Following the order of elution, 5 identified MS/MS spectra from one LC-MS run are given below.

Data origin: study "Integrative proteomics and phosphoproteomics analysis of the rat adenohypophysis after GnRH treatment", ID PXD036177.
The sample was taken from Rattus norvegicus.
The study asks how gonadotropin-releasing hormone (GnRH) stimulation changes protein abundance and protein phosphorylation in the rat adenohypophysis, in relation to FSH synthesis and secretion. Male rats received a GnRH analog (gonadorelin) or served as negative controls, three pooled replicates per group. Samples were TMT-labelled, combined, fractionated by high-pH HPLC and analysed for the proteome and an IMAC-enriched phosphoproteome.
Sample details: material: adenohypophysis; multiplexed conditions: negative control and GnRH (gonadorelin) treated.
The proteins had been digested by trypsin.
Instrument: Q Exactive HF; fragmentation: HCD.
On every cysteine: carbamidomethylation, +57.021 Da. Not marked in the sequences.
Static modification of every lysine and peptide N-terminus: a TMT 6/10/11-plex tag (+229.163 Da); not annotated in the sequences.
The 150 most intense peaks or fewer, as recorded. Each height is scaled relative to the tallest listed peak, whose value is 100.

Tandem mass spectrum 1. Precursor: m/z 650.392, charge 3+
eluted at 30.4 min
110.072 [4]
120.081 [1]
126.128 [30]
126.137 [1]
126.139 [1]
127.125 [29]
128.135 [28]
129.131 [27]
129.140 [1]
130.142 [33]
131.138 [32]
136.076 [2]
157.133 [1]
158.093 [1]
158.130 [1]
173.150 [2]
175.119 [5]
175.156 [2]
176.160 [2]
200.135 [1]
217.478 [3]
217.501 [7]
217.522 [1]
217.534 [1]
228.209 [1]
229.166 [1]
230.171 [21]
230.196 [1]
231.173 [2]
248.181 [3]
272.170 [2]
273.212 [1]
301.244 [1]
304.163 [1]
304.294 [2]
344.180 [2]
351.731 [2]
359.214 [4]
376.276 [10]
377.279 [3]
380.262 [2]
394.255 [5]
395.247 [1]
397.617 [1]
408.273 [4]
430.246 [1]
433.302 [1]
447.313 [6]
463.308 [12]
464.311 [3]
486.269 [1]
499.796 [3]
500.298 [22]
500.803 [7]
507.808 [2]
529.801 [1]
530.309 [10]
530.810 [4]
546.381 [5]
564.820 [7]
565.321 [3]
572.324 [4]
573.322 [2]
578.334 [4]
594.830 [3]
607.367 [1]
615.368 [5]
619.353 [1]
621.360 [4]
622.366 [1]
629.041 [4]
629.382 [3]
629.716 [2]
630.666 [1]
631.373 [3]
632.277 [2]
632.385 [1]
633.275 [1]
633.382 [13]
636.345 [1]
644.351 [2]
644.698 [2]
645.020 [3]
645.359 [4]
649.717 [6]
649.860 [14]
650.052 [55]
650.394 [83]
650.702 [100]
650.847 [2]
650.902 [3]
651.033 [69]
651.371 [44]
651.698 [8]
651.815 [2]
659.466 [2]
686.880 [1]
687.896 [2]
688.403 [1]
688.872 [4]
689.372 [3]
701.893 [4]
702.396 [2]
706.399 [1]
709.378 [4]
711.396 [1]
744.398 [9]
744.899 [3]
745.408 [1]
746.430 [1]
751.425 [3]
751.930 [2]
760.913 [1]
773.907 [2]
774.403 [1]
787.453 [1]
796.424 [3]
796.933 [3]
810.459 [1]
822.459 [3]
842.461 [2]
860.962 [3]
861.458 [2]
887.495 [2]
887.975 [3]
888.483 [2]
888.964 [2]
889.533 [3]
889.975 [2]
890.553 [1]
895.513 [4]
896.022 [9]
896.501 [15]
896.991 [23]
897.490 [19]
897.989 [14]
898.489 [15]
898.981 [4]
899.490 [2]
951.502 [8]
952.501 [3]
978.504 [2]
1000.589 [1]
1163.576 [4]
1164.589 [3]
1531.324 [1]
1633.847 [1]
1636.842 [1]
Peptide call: VEKEDETLVAK picked at isotope +1
Conf.: 90%
Modifications: only the fixed ones
Calculated monoisotopic mass: 1947.1497 Da
Cleavages seen: 8 of 10
Neutral mass: 1948.154 Da (M+1 peak)
Assigned peaks: 126.128 [reporter ion], 127.125 [reporter ion], 128.135 [reporter ion], 129.131 [reporter ion], 129.140 [reporter ion], 130.142 [reporter ion], 131.138 [reporter ion], 230.171 [intact tag], 231.173 [intact tag iso1], 301.244 [a1], 376.276 [y1], 377.279 [y1 iso1], 408.273 [b3++], 447.313 [y2], 530.309 [b5++], 530.810 [b5++ iso1], 546.381 [y3], 594.830 [b6++], 636.345 [b7-H2O++], 645.359 [b7++], 659.466 [y4], 701.893 [b8++], 702.396 [b8++ iso1], 751.425 [b9++], 751.930 [b9++ iso1], 810.459 [y10++]

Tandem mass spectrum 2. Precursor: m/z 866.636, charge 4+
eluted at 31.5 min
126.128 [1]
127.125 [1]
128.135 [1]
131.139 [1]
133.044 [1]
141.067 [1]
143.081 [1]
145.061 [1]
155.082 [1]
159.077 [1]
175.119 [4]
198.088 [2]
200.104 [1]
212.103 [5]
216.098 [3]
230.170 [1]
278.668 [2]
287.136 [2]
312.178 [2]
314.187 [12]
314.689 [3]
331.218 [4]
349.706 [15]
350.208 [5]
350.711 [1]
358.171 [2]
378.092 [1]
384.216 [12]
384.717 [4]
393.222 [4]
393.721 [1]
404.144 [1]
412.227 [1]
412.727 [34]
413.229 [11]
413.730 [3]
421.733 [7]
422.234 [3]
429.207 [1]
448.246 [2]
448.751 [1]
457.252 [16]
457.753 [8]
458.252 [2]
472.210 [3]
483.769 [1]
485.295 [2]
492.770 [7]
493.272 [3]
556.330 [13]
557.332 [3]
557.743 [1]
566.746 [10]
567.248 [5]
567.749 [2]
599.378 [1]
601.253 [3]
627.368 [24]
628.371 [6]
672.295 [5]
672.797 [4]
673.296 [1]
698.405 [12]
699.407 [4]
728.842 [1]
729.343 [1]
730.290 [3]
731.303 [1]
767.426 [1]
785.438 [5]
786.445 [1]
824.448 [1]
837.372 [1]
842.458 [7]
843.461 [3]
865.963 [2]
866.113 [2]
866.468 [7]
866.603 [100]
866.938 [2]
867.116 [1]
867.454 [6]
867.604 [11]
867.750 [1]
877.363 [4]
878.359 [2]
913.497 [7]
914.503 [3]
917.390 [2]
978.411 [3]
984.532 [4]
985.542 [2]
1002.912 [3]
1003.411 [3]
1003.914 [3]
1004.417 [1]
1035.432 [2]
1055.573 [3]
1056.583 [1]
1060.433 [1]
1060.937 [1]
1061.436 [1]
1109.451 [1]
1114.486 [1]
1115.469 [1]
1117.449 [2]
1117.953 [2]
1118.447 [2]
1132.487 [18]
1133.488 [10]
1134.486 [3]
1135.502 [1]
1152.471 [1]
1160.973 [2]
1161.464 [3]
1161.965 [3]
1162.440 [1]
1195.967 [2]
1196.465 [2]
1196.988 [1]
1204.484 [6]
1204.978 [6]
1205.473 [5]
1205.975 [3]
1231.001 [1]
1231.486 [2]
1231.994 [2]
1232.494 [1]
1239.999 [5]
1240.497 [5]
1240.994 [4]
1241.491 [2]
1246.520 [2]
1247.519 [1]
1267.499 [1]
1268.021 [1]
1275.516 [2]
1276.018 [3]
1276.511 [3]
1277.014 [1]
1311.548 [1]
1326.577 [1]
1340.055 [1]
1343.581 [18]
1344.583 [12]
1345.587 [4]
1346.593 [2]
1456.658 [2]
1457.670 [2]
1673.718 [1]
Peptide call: TPGAAASGAAASSNDGNCGCLPNPGTFEECHR picked at isotope +1
Conf.: 99%
Modifications: only the fixed ones
Calculated monoisotopic mass: 3461.4986 Da
Cleavages seen: 27 of 31
Neutral mass: 3462.515 Da (M+1 peak)
Assigned peaks: 126.128 [reporter ion], 127.125 [reporter ion], 128.135 [reporter ion], 131.139 [reporter ion], 133.044 [C(cam) immonium], 141.067 [int. AS-H2O], 143.081 [int. AA], 145.061 [int. SG], 155.082 [int. PG], 159.077 [int. AS], 175.119 [y1], 198.088 [int. ASG-H2O], 200.104 [int. GAA], 212.103 [int. PN], 216.098 [int. ASG], 230.170 [intact tag], 287.136 [int. AASG], 312.178 [y2], 331.218 [b1], 378.092 [int. CGC], 404.144 [int. SSND], 472.210 [y3], 485.295 [b3], 556.330 [b4], 557.332 [b4 iso1], 557.743 [y9-H2O++], 566.746 [y9++], 567.248 [y9++ iso1], 567.749 [y9++ iso2], 601.253 [y4], 627.368 [b5], 628.371 [b5 iso1], 672.295 [y11++], 672.797 [y11++ iso1], 673.296 [y11++ iso2], 698.405 [b6], 699.407 [b6 iso1], 728.842 [y12++], 729.343 [y12++ iso1], 730.290 [y5], 767.426 [b7-H2O], 785.438 [b7], 786.445 [b7 iso1], 824.448 [b8-H2O], 837.372 [y14++], 842.458 [b8], 843.461 [b8 iso1], 877.363 [y6], 913.497 [b9], 914.503 [b9 iso1], 978.411 [y7], 984.532 [b10], 985.542 [b10 iso1], 1002.912 [y17++], 1003.411 [y17++ iso1], 1003.914 [y17++ iso2], 1004.417 [y17++ iso3], 1035.432 [y8], 1055.573 [b11], 1056.583 [b11 iso1], 1060.433 [y18++], 1060.937 [y18++ iso1], 1061.436 [y18++ iso2], 1114.486 [y9-H2O], 1115.469 [y9-NH3], 1117.449 [y19++], 1117.953 [y19++ iso1], 1118.447 [y19++ iso2], 1132.487 [y9], 1133.488 [y9 iso1], 1134.486 [y9 iso2], 1160.973 [y20++], 1195.967 [y21-NH3++], 1196.465 [y21-NH3++ iso1], 1204.484 [y21++], 1204.978 [y21++ iso1], 1205.473 [y21++ iso2], 1205.975 [y21++ iso3], 1231.001 [y22-H2O++], 1231.486 [y22-NH3++], 1231.994 [y22-NH3++ iso1], 1232.494 [y22-NH3++ iso2], 1239.999 [y22++], 1240.497 [y22++ iso1], 1240.994 [y22++ iso2], 1241.491 [y22++ iso3], 1246.520 [y10], 1247.519 [y10 iso1], 1275.516 [y23++], 1276.018 [y23++ iso1], 1276.511 [y23++ iso2], 1277.014 [y23++ iso3], 1343.581 [y11], 1344.583 [y11 iso1], 1345.587 [y11 iso2], 1346.593 [y11 iso3], 1456.658 [y12], 1457.670 [y12 iso1], 1673.718 [y14]

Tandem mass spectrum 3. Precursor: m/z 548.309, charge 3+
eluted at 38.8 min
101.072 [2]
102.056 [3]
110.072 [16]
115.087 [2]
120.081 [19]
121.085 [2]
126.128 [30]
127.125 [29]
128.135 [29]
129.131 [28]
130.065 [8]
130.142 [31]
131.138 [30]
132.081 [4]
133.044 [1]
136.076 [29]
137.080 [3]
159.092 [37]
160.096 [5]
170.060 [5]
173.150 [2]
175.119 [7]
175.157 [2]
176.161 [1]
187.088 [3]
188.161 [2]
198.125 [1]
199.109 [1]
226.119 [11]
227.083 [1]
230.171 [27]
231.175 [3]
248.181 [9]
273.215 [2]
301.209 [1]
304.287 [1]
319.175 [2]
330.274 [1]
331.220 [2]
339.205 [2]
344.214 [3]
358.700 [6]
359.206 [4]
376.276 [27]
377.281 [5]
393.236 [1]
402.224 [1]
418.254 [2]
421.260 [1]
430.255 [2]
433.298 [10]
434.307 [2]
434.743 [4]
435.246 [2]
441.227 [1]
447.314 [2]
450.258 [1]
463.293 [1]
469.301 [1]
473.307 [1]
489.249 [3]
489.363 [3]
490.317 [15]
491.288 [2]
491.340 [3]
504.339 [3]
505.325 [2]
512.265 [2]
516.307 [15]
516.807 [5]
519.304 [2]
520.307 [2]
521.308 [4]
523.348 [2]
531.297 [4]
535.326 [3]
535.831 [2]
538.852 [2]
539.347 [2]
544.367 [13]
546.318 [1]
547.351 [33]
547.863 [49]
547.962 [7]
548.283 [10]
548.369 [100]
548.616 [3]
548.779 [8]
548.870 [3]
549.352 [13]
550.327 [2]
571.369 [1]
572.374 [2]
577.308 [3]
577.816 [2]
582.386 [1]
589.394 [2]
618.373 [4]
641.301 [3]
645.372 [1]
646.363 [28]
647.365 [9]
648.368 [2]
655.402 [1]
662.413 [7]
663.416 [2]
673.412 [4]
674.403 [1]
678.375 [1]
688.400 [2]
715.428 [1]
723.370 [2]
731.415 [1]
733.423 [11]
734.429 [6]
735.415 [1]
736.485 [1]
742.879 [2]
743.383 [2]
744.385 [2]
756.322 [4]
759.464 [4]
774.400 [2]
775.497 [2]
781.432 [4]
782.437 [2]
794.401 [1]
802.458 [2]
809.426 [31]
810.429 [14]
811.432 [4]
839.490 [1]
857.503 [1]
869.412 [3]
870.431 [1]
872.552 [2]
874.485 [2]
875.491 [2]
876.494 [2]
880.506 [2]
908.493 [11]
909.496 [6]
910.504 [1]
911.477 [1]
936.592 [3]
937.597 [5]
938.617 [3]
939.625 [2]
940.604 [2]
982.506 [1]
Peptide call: TSEVYVWGGGK picked at isotope +2
Conf.: 99%
Modifications: only the fixed ones
Calculated monoisotopic mass: 1639.8976 Da
Cleavages seen: 8 of 10
Neutral mass: 1641.905 Da (M+2 peak)
Assigned peaks: 102.056 [E immonium], 126.128 [reporter ion], 127.125 [reporter ion], 128.135 [reporter ion], 129.131 [reporter ion], 130.142 [reporter ion], 131.138 [reporter ion], 136.076 [Y immonium], 137.080 [Y immonium iso1], 159.092 [W immonium], 160.096 [W immonium iso1], 230.171 [intact tag], 231.175 [intact tag iso1], 331.220 [b1], 358.700 [y5-NH3++], 359.206 [y5-NH3++ iso1], 376.276 [y1], 377.281 [y1 iso1], 418.254 [b2], 433.298 [y2], 490.317 [y3], 519.304 [a3], 520.307 [a3 iso1], 521.308 [a3 iso2], 646.363 [b4], 647.365 [b4 iso1], 648.368 [b4 iso2], 733.423 [y5], 734.429 [y5 iso1], 781.432 [a5], 782.437 [a5 iso1], 809.426 [b5], 810.429 [b5 iso1], 811.432 [b5 iso2], 880.506 [a6], 908.493 [b6], 909.496 [b6 iso1], 910.504 [b6 iso2]

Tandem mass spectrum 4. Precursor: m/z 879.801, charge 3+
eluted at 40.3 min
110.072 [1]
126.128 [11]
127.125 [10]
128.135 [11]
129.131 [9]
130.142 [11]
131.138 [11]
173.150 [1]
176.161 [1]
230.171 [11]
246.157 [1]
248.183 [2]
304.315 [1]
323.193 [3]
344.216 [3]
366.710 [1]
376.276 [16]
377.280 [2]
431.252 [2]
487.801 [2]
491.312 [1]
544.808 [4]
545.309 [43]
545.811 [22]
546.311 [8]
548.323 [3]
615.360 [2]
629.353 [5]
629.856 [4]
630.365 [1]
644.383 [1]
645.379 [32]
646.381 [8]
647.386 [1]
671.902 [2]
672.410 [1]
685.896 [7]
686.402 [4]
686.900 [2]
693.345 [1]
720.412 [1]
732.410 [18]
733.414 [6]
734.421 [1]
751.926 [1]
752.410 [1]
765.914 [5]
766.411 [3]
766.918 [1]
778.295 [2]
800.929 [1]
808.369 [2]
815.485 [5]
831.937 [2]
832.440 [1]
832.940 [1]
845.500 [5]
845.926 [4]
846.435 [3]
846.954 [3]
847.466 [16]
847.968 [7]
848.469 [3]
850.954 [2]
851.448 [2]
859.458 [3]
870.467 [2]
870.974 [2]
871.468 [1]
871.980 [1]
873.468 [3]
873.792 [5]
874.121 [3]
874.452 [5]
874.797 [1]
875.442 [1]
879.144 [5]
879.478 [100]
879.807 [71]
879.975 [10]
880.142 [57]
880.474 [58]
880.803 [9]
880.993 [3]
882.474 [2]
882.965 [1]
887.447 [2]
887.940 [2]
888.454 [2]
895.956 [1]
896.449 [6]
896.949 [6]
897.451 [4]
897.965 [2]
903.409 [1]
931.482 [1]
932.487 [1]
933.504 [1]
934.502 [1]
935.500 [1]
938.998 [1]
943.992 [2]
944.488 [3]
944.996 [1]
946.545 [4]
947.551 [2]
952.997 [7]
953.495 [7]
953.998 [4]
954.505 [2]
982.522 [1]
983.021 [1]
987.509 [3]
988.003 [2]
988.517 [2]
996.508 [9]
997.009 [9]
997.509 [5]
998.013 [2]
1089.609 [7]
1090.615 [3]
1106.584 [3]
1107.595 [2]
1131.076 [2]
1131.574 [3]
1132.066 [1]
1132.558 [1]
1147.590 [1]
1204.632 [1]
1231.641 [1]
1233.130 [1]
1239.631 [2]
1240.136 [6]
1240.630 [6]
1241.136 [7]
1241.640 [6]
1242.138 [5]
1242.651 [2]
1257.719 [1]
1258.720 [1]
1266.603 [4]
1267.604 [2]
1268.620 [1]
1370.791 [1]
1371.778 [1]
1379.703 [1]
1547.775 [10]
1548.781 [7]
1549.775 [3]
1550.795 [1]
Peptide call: NSWKDPALCCTLSPGDK picked at isotope +1
Conf.: 99%
Modifications: only the fixed ones
Calculated monoisotopic mass: 2635.3707 Da
Cleavages seen: 14 of 16
Neutral mass: 2636.381 Da (M+1 peak)
Assigned peaks: 126.128 [reporter ion], 127.125 [reporter ion], 128.135 [reporter ion], 129.131 [reporter ion], 130.142 [reporter ion], 131.138 [reporter ion], 230.171 [intact tag], 246.157 [y2++], 323.193 [y4++], 344.216 [b1], 366.710 [y5++], 376.276 [y1], 377.280 [y1 iso1], 431.252 [b2], 487.801 [b4++], 491.312 [y2], 545.309 [b5++], 545.811 [b5++ iso1], 546.311 [b5++ iso2], 548.323 [y3], 629.353 [b7++], 629.856 [b7++ iso1], 645.379 [y4], 646.381 [y4 iso1], 647.386 [y4 iso2], 685.896 [b8++], 686.402 [b8++ iso1], 686.900 [b8++ iso2], 732.410 [y5], 733.414 [y5 iso1], 734.421 [y5 iso2], 765.914 [b9++], 766.411 [b9++ iso1], 766.918 [b9++ iso2], 845.500 [y6], 845.926 [b10++], 846.435 [b10++ iso1], 873.468 [prec-H2O+++], 873.792 [prec-NH3+++], 874.121 [prec-NH3+++ iso1], 874.452 [prec-NH3+++ iso2], 887.447 [b11-H2O++], 896.449 [b11++], 896.949 [b11++ iso1], 897.451 [b11++ iso2], 943.992 [b12-H2O++], 944.488 [b12-NH3++], 944.996 [b12-NH3++ iso1], 946.545 [y7], 947.551 [y7 iso1], 952.997 [b12++], 953.495 [b12++ iso1], 953.998 [b12++ iso2], 954.505 [b12++ iso3], 987.509 [b13-H2O++], 988.003 [b13-H2O++ iso1], 996.508 [b13++], 997.009 [b13++ iso1], 997.509 [b13++ iso2], 998.013 [b13++ iso3], 1089.609 [b5], 1090.615 [b5 iso1], 1106.584 [y8], 1107.595 [y8 iso1], 1131.076 [b16++], 1131.574 [b16++ iso1], 1257.719 [b7], 1258.720 [b7 iso1], 1266.603 [y9], 1267.604 [y9 iso1], 1370.791 [b8], 1379.703 [y10], 1547.775 [y12], 1548.781 [y12 iso1], 1549.775 [y12 iso2]

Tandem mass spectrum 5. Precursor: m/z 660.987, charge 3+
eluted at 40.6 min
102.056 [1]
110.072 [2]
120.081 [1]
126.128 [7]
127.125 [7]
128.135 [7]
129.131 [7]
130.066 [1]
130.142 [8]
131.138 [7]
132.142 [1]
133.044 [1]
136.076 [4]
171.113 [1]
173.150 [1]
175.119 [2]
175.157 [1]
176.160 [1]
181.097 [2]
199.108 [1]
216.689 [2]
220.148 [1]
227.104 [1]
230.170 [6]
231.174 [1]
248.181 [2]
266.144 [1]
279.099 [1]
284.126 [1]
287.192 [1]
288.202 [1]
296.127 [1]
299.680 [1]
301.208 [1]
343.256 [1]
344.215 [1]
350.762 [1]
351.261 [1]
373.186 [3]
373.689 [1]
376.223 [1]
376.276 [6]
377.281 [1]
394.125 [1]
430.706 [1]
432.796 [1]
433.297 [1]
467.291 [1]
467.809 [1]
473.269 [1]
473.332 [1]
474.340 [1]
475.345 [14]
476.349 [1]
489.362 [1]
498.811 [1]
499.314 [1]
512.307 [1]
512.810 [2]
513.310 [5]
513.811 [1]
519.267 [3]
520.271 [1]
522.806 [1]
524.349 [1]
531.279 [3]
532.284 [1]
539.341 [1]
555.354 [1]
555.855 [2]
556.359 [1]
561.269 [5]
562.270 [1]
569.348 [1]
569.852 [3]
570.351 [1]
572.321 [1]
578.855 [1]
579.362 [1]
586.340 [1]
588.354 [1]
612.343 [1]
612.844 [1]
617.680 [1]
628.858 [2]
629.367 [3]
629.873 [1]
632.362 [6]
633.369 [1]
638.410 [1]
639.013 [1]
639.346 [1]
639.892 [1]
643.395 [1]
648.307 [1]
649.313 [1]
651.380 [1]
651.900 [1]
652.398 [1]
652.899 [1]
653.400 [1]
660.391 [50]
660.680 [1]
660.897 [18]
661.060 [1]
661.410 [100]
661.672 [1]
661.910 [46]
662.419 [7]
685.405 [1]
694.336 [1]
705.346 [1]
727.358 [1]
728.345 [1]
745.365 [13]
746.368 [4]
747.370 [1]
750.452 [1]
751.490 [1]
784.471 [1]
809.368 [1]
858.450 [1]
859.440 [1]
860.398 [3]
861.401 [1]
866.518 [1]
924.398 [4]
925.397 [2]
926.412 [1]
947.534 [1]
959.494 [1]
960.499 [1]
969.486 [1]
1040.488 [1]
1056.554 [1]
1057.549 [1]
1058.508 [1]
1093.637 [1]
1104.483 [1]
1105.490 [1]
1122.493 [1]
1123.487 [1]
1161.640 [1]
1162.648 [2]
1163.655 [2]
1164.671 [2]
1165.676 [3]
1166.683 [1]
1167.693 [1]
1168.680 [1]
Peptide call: GPM(+15.99)YDDPTLPEGWTR picked at isotope +1
Conf.: 85%
Other contenders: GP(+15.99)MYDDPTLPEGWTR picked at isotope +1 (10%)
The fragments leave the site open.
Modifications: oxidation on M3
Calculated monoisotopic mass: 1978.9298 Da
Cleavages seen: 11 of 14
Neutral mass: 1979.939 Da (M+1 peak)
Assigned peaks under the best match: 102.056 [E immonium], 126.128 [reporter ion], 127.125 [reporter ion], 128.135 [reporter ion], 129.131 [reporter ion], 130.142 [reporter ion], 131.138 [reporter ion], 132.142 [reporter ion iso1], 136.076 [Y immonium], 175.119 [y1], 230.170 [intact tag], 231.174 [intact tag iso1], 284.126 [int. PEG], 287.192 [b1], 373.186 [y6++], 373.689 [y6++ iso1], 394.125 [int. YDD], 519.267 [y4], 520.271 [y4 iso1], 531.279 [b3], 532.284 [b3 iso1], 648.307 [y5], 649.313 [y5 iso1], 694.336 [b4], 727.358 [y6-H2O], 728.345 [y6-NH3], 745.365 [y6], 746.368 [y6 iso1], 747.370 [y6 iso2], 809.368 [b5], 858.450 [y7], 860.398 [b6-CH4SO], 861.401 [b6-CH4SO iso1], 924.398 [b6], 925.397 [b6 iso1], 959.494 [y8], 960.499 [y8 iso1], 1056.554 [y9], 1057.549 [y9 iso1], 1104.483 [b8-H2O], 1105.490 [b8-H2O iso1], 1122.493 [b8], 1123.487 [b8 iso1]